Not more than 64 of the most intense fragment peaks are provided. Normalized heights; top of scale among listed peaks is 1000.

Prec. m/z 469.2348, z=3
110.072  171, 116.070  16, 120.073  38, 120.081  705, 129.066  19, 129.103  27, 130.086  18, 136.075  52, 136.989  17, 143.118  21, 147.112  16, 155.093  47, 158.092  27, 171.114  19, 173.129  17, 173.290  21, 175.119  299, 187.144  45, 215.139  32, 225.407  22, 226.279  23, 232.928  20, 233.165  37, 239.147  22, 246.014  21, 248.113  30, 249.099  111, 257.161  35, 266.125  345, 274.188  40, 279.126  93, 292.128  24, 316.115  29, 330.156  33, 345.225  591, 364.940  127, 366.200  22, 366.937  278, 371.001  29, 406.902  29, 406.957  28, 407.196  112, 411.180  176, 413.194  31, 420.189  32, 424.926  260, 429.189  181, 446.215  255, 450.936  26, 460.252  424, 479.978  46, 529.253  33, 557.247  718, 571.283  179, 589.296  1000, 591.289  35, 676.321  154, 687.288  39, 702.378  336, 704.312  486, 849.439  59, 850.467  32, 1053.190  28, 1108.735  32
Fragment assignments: {"110.072": "imm. H", "120.081": "imm. F", "136.075": "imm. Y", "143.118": "int AV-CO", "158.092": "y1-NH3+", "171.114": "int AV", "175.119": "y1+", "248.113": "b2-H2O+", "249.099": "b2-NH3+", "257.161": "y2-NH3+", "266.125": "b2+", "274.188": "y2+", "279.126": "b4++", "292.128": "int QY", "316.115": "int EDA", "345.225": "y3+", "411.180": "b3-H2O+", "420.189": "int QYQ", "429.189": "b3+", "460.252": "y4+", "529.253": "a4+", "557.247": "b4+", "571.283": "y5-H2O+", "589.296": "y5+", "676.321": "a5+", "687.288": "b5-NH3+", "702.378": "y6+", "704.312": "b5+", "849.439": "y7+"}
Candidates, best first:
1) HQYQFLEDAVR (confidence 99%)
Modifications: none
Calculated monoisotopic mass: 1404.6786 Da
Error: +2.8 ppm
Cleavages seen: 9 of 10
Protein match: Transcription intermediary factor 1-beta (TRIM28, Q13263)
Residues: 240-250
Order not fixed by the main ion series: H1-Q2

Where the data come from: This one is from Homo sapiens. Ion dissociation was performed by HCD.